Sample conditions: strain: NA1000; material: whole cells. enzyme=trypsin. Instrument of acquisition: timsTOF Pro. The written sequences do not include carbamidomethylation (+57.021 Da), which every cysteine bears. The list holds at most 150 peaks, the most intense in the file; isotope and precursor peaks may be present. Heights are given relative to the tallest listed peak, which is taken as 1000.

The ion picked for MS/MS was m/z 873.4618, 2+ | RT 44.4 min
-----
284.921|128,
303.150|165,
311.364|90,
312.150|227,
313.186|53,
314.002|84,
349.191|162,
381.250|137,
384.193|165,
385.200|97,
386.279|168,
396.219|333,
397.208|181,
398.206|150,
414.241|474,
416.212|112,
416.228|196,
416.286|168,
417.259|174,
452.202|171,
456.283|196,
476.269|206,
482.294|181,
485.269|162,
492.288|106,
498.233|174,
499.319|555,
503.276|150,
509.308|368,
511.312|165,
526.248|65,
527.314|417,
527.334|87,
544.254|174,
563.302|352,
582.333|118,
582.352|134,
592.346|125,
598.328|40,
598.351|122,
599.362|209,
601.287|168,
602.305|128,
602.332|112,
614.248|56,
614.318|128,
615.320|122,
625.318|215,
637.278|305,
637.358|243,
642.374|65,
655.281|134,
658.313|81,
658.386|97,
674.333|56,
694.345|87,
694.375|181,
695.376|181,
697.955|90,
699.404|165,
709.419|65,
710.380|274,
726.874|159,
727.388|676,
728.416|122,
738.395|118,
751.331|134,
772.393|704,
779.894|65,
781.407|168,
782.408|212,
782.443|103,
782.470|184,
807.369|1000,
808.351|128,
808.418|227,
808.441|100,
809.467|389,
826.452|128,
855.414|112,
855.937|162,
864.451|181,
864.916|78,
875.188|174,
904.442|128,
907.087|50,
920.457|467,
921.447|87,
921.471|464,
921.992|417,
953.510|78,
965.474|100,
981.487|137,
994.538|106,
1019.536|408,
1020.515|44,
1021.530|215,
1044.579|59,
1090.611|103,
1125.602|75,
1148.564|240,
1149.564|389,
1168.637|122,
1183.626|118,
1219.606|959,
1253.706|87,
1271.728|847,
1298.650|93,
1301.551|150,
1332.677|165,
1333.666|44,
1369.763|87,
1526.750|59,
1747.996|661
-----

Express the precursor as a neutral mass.
Neutral mass = 2 × (m/z − 1.00728) = 1744.909 Da.

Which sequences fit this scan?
{"LAQTLAEVIDQ(+0.98)SISEK": "98%"}

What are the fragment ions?
b3+ = 313.186, b4-H2O+ = 396.219, b4-NH3+ = 397.208, b4+ = 414.241, y4+ = 476.269, a5+ = 499.319, b5-H2O+ = 509.308, b5+ = 527.314, y5+ = 563.302, b6+ = 598.351, y6-H2O+ = 674.333, a7+ = 699.404, b7-NH3+ = 710.380, b7+ = 727.388, y14-H2O++ = 772.393, y14++ = 781.407, y7+ = 807.369, y15-NH3++ = 808.418, b8-H2O+ = 808.441, b8+ = 826.452, p-H2O++ = 864.451, y8+ = 920.457, y9+ = 1019.536, y10+ = 1148.564, b11+ = 1183.626, y11+ = 1219.606, y12+ = 1332.677

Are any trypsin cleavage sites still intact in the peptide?
No site was missed.